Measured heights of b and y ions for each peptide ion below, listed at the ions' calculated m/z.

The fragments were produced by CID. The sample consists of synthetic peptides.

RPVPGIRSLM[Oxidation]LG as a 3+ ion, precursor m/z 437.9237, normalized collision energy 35
[
#1 [189.1234,6.0] "y2"
#2 [336.1588,1.0] "y3"
#3 [388.7481,2.0] "b7 2+"
#4 [488.8062,6.0] "b9 2+"
#5 [562.3239,100.0] "b10 2+"
#6 [618.8659,10.0] "b11 2+"
#7 [620.3879,2.0] "b6"
]

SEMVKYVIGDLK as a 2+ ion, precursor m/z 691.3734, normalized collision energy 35
[
#1 [217.0819,15.0] "b2"
#2 [260.1969,38.0] "y2"
#3 [348.1224,32.0] "b3"
#4 [375.2238,3.0] "y3"
#5 [419.2124,10.0] "b7 2+"
#6 [432.2453,19.0] "y4"
#7 [447.1908,17.0] "b4"
#8 [468.2816,7.0] "y8 2+"
#9 [504.2652,6.0] "b9 2+"
#10 [517.8159,6.0] "y9 2+"
#11 [545.3293,21.0] "y5"
#12 [561.7786,3.0] "b10 2+"
#13 [575.2858,4.0] "b5"
#14 [583.3361,62.0] "y10 2+"
#15 [618.3207,1.0] "b11 2+"
#16 [644.3978,28.0] "y6"
#17 [647.8574,5.0] "y11 2+"
#18 [738.3491,16.0] "b6"
#19 [807.4611,100.0] "y7"
#20 [837.4175,18.0] "b7"
#21 [935.5560,79.0] "y8"
#22 [950.5016,22.0] "b8"
#23 [1007.5230,3.0] "b9"
#24 [1034.6245,27.0] "y9"
#25 [1122.5499,76.0] "b10"
#26 [1165.6649,12.0] "y10"
#27 [1235.6340,13.0] "b11"
]

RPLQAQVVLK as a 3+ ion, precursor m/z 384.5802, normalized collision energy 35
[
#1 [130.6021,2.0] "y2 2+"
#2 [147.1128,5.0] "y1"
#3 [229.6705,3.0] "y4 2+"
#4 [248.1555,28.0] "b4 2+"
#5 [254.1611,49.0] "b2"
#6 [260.1969,4.0] "y2"
#7 [283.6741,18.0] "b5 2+"
#8 [293.6998,4.0] "y5 2+"
#9 [329.2183,11.0] "y6 2+"
#10 [347.7034,20.0] "b6 2+"
#11 [359.2653,14.0] "y3"
#12 [367.2452,32.0] "b3"
#13 [393.2476,5.0] "y7 2+"
#14 [397.2376,16.0] "b7 2+"
#15 [446.7718,12.0] "b8 2+"
#16 [449.7896,100.0] "y8 2+"
#17 [458.3337,23.0] "y4"
#18 [495.3038,9.0] "b4"
#19 [503.3138,27.0] "b9 2+"
#20 [566.3409,3.0] "b5"
#21 [586.3923,14.0] "y5"
#22 [657.4294,31.0] "y6"
#23 [694.3995,2.0] "b6"
]

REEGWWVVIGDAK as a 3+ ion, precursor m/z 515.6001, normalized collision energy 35
[
#1 [218.1499,3.0] "y2"
#2 [286.1510,1.0] "b2"
#3 [301.6790,10.0] "y6 2+"
#4 [329.6508,3.0] "b5 2+"
#5 [333.1768,8.0] "y3"
#6 [351.2133,11.0] "y7 2+"
#7 [390.1983,54.0] "y4"
#8 [415.1936,1.0] "b3"
#9 [422.6905,19.0] "b6 2+"
#10 [444.2529,11.0] "y8 2+"
#11 [472.2150,81.0] "b4"
#12 [503.2824,44.0] "y5"
#13 [521.7589,20.0] "b8 2+"
#14 [578.3009,100.0] "b9 2+"
#15 [602.3508,45.0] "y6"
#16 [606.8116,12.0] "b10 2+"
#17 [658.2944,27.0] "b5"
#18 [664.3251,6.0] "b11 2+"
#19 [699.8437,4.0] "b12 2+"
#20 [701.4192,11.0] "y7"
#21 [844.3737,19.0] "b6"
#22 [943.4421,13.0] "b7"
#23 [1042.5105,5.0] "b8"
]

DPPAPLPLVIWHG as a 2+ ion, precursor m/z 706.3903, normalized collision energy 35
[
#1 [213.0982,3.0] "y2"
#2 [310.1397,10.0] "b3"
#3 [362.7107,1.0] "y6 2+"
#4 [381.1768,43.0] "b4"
#5 [399.1775,4.0] "y3"
#6 [411.2371,1.0] "y7 2+"
#7 [512.2616,8.0] "y4"
#8 [516.3055,13.0] "y9 2+"
#9 [591.3137,11.0] "b6"
#10 [600.3504,48.0] "y11 2+"
#11 [611.3300,5.0] "y5"
#12 [648.8768,38.0] "y12 2+"
#13 [668.8743,5.0] "b12 2+"
#14 [688.3665,4.0] "b7"
#15 [801.4505,3.0] "b8"
#16 [821.4669,24.0] "y7"
#17 [900.5189,7.0] "b9"
#18 [934.5509,2.0] "y8"
#19 [1013.6030,5.0] "b10"
#20 [1031.6036,100.0] "y9"
#21 [1102.6407,9.0] "y10"
#22 [1199.6935,31.0] "y11"
]

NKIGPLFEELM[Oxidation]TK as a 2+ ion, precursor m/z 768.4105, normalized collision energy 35
[
#1 [243.1452,11.0] "b2"
#2 [248.1605,1.0] "y2"
#3 [356.2292,29.0] "b3"
#4 [395.1959,4.0] "y3"
#5 [413.2507,11.0] "b4"
#6 [508.2799,7.0] "y4"
#7 [510.3035,1.0] "b5"
#8 [562.2888,1.0] "y9 2+"
#9 [623.3875,4.0] "b6"
#10 [637.3225,8.0] "y5"
#11 [647.3416,3.0] "y11 2+"
#12 [695.3578,2.0] "b12 2+"
#13 [711.3891,10.0] "y12 2+"
#14 [899.4985,6.0] "b8"
#15 [913.4335,10.0] "y7"
#16 [1026.5176,1.0] "y8"
#17 [1028.5411,6.0] "b9"
#18 [1123.5704,33.0] "y9"
#19 [1141.6252,3.0] "b10"
#20 [1180.5918,100.0] "y10"
#21 [1288.6606,4.0] "b11"
#22 [1293.6759,47.0] "y11"
#23 [1389.7083,2.0] "b12"
]

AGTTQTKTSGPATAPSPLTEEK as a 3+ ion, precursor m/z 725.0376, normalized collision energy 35
[
#1 [450.7373,9.0] "y8 2+"
#2 [459.2198,2.0] "b5"
#3 [486.2558,3.0] "y9 2+"
#4 [506.2457,1.0] "y4"
#5 [515.7618,2.0] "b11 2+"
#6 [551.2804,4.0] "b12 2+"
#7 [560.2675,2.0] "b6"
#8 [601.8042,9.0] "b13 2+"
#9 [619.3297,17.0] "y5"
#10 [620.8246,7.0] "y12 2+"
#11 [637.3228,43.0] "b14 2+"
#12 [649.3353,3.0] "y13 2+"
#13 [685.8492,1.0] "b15 2+"
#14 [688.3624,4.0] "b7"
#15 [692.8514,3.0] "y14 2+"
#16 [716.3825,17.0] "y6"
#17 [789.4101,2.0] "b8"
#18 [803.4146,2.0] "y7"
#19 [807.4227,2.0] "y16 2+"
#20 [834.4336,1.0] "b18 2+"
#21 [857.9465,3.0] "y17 2+"
#22 [876.4421,3.0] "b9"
#23 [900.4673,100.0] "y8"
#24 [921.9758,1.0] "y18 2+"
#25 [933.4636,3.0] "b10"
#26 [949.4787,2.0] "b20 2+"
#27 [971.5044,9.0] "y9"
#28 [972.4996,5.0] "y19 2+"
#29 [1014.0000,2.0] "b21 2+"
#30 [1072.5521,6.0] "y10"
#31 [1101.5535,2.0] "b12"
#32 [1202.6012,1.0] "b13"
#33 [1273.6383,3.0] "b14"
]

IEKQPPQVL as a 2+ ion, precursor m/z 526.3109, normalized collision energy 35
[
#1 [231.1703,12.0] "y2"
#2 [243.1339,34.0] "b2"
#3 [359.2289,1.0] "y3"
#4 [371.2289,12.0] "b3"
#5 [405.2476,7.0] "y7 2+"
#6 [411.2294,7.0] "b7 2+"
#7 [456.2816,15.0] "y4"
#8 [460.7636,67.0] "b8 2+"
#9 [469.7689,7.0] "y8 2+"
#10 [499.2875,74.0] "b4"
#11 [553.3344,90.0] "y5"
#12 [596.3402,8.0] "b5"
#13 [681.3930,13.0] "y6"
#14 [693.3930,2.0] "b6"
#15 [809.4880,100.0] "y7"
#16 [821.4516,20.0] "b7"
#17 [920.5200,3.0] "b8"
#18 [938.5306,10.0] "y8"
]